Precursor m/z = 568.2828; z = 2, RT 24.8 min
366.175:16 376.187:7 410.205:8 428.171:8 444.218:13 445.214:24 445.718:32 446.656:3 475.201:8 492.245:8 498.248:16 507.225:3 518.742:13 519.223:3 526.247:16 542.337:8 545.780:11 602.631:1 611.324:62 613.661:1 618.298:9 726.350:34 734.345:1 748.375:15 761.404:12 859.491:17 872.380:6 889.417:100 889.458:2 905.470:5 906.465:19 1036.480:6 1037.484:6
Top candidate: VFYDLHDAR
Assignment confidence: 0.99
Other candidates: none found
Molecular formula: C52H74N14O15
Monoisotopic mass: 1134.5458 Da
Precursor error: +4.6 ppm
Bonds covered: 5 of 8
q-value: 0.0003
Protein match: 2-oxoglutarate dehydrogenase, mitochondrial (CHLRE_12g537200v5, A0A2K3D581)
Location: 923-931
Species: Chlamydomonas reinhardtii
Residues whose order the peaks leave open: H6-R9
Marked peaks: y4 = 498.248 | y5 = 611.324 | y6 = 726.350 | y7 = 889.417 | y7++ = 445.214 | y8 = 1036.480 | y8++ = 518.742 | b3 = 410.205 | b4-H2O = 507.225 | b7-H2O = 872.380 | internal DLH = 366.175 | y8 isotope = 1037.484

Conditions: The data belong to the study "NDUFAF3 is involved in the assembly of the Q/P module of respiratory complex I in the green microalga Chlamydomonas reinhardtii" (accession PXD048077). The sample material stems from Chlamydomonas reinhardtii. Experimental condition: material: purified mitochondria; extract: immunoprecipitation eluate. Proteolysis: trypsin. Instrument for these spectra: Q Exactive.